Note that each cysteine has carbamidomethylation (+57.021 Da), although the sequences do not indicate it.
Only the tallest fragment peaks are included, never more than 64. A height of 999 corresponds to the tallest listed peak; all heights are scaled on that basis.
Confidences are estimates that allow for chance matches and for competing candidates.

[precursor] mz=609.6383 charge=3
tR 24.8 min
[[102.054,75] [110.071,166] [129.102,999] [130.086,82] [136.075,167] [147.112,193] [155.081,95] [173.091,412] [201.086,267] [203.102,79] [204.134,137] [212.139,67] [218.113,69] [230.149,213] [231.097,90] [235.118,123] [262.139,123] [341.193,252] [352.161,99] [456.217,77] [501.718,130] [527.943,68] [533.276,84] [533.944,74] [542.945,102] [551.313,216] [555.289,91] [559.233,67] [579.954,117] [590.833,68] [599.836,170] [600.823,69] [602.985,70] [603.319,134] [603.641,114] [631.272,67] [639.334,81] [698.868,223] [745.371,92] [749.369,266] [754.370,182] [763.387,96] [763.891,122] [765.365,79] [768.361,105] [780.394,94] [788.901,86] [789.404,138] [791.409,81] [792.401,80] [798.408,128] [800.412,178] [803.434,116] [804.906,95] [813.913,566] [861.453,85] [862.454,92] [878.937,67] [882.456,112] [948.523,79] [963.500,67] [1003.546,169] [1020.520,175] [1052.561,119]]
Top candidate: AETETDKAVKDTYLDK - 99%
Elemental formula: C78H127N19O31
Calculated mass: 1825.8945 Da
Precursor neutral mass: 1825.893 Da
Order not shown by the fragments: A1-E2, T5-D6, A8-V9, K10-D11, T12-L14
Labelled peaks: 102.054 [imm. E] | 129.102 [y1-H2O] | 130.086 [y1-NH3] | 136.075 [imm. Y] | 147.112 [y1] | 173.091 [a2] | 201.086 [b2] | 262.139 [y2] | 542.945 [y14^3] | 590.833 [y10^2] | 603.641 [p-H2O^3] | 639.334 [y5] | 698.868 [y12^2] | 763.387 [y13^2] | 763.891 [y13^2 M+1] | 804.906 [y14-H2O^2] | 813.913 [y14^2] | 882.456 [y7] | 1052.561 [y9]

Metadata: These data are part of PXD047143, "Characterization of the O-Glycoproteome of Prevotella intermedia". Origin (species): Prevotella intermedia ATCC 25611 = DSM 20706. Recorded for this sample: strain: ATCC 25611. Digested with trypsin. Analysis was carried out on Orbitrap Fusion Lumos.